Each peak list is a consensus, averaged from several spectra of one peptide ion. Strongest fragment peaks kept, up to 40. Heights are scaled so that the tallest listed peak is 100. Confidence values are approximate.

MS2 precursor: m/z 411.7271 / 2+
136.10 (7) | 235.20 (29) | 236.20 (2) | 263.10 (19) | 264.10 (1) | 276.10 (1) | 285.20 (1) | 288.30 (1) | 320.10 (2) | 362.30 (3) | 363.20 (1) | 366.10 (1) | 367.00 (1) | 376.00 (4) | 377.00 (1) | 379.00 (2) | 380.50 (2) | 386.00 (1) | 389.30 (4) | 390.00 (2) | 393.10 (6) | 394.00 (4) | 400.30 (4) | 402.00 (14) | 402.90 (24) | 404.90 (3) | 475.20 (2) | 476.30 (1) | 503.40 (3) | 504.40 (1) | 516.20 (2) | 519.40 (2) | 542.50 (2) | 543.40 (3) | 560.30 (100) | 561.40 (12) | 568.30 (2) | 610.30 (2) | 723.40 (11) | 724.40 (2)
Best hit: VYGNTLR
How sure: confident, 99%
PTMs: none; Share of listed intensity explained: 76%; Source protein: Phosphatidylethanolamine N-methyltransferase (cho2, O74787); Protein positions: 592-598; Residues the ladder does not order: T5-R7
Fragment ions: y3 at 389.30, y4 at 503.40, y5 at 560.30, y6 at 723.40, y6 2+ at 362.30, b2 at 263.10, y5-NH3 at 543.40, a2 at 235.20, precursor-H2O 2+ at 402.90, imm. Y at 136.10, y5 isotope at 561.40, y6 isotope at 724.40

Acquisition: Biological source: Schizosaccharomyces pombe. The data were collected using CID fragmentation. The fragment scans are low resolution (about ±0.5 m/z).